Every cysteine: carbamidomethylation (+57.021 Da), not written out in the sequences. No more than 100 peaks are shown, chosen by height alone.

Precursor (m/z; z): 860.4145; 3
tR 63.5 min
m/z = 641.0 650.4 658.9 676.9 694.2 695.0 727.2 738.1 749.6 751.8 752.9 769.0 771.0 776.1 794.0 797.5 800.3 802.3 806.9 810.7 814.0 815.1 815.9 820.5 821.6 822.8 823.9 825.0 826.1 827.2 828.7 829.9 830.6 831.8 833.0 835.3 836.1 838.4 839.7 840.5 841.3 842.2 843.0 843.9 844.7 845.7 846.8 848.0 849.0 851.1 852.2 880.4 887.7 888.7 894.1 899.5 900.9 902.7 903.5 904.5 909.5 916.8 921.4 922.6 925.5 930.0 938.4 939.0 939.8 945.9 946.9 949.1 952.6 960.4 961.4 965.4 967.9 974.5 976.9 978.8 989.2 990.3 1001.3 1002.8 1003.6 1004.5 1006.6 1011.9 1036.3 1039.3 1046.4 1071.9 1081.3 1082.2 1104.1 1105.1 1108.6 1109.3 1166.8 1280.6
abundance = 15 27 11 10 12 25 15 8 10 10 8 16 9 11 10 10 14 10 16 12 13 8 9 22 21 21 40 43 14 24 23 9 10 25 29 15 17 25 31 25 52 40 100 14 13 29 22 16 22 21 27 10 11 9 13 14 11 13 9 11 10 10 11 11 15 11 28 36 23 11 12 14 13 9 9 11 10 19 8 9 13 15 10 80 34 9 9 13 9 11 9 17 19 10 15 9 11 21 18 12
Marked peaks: [(835.3, "y7"), (1039.3, "y9"), (1002.8, "y18²⁺"), (1166.8, "y22²⁺"), (1280.6, "b13"), (641.0, "b13²⁺"), (771.0, "b15²⁺")]
Candidate: CSGDGVGAPRLPLPYGFSAMQGWR, probability 0.90
Modifications: only the fixed ones
Mass error: +0.3 ppm
Share of listed intensity explained: 9%
Cleavages seen: 5 of 23
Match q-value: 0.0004
Stretches of unproven order: C1-S2, G3-V6, G7-L13, P14-Y15, G16-F17, S18-R24

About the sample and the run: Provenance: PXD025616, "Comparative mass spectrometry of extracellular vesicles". The study covers Homo sapiens and Mus musculus. Sample details: treatment: ITGAV immunoprecipitation; extract: anti-ITGAV pull-down with streptavidin magnetic beads. The peptides result from digestion with trypsin. The measurements used Orbitrap Fusion Lumos as the mass spectrometer and CID for fragmentation. Fragments were measured at unit resolution, so match them within 0.5 m/z.